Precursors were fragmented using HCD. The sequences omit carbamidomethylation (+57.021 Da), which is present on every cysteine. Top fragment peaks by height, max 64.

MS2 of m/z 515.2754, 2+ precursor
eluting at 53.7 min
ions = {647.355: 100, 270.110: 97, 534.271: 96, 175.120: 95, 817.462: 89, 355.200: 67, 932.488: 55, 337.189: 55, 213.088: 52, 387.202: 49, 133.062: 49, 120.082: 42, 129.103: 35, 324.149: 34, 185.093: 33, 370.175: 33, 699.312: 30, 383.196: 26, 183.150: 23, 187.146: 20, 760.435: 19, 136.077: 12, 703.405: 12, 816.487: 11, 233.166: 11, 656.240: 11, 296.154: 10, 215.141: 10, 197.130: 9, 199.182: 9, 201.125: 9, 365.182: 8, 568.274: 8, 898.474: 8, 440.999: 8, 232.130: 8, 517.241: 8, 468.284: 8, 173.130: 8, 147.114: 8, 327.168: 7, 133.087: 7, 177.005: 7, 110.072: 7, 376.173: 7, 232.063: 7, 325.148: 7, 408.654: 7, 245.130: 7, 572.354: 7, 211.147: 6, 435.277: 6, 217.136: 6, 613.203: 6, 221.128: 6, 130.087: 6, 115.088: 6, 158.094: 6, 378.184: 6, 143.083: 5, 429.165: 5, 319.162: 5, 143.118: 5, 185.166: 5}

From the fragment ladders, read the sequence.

The uncharged mass of the precursor at m/z 515.2754 (2+) is 1028.536 Da.

y ions: C-terminus first, starting mass water plus a proton (19.018):
y1 175.120: +156.102 = R
y3 387.202: +212.082 = a gap consistent with D + P
y4 534.271: +147.069 = F
y5 647.355: +113.084 = L/I
y6 760.435: +113.080 = L/I
y7 817.462: +57.027 = G
y8 932.488: +115.026 = D
Spacing between the final y ion and MH+: 97.06 = P

b ions in order from the N-terminus, measured from a proton (1.007):
b2 213.088: +212.081 = a gap consistent with D + P
b3 270.110: +57.022 = G
b4 383.196: +113.086 = L/I

From these steps alone: PDGLLF(212.082 Da)R. Any L could be I.

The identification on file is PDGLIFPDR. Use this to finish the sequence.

- PD: calculated 212.080, observed 212.082
Its calculated mass is 1028.529 Da, and the precursor gives 1028.536.

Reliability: 0.99
Ions assigned:
immonium F 120.082
y1-NH3+ 158.094
y1+ 175.120
a2+ 185.093
b2+ 213.088
FP-CO internal 217.136
FP internal 245.130
b3+ 270.110
a4+ 355.200
b4-H2O+ 365.182
y3-NH3+ 370.175
b4+ 383.196
y3+ 387.202
y4-NH3+ 517.241
y4+ 534.271
y5+ 647.355
y6+ 760.435
y7+ 817.462
y8+ 932.488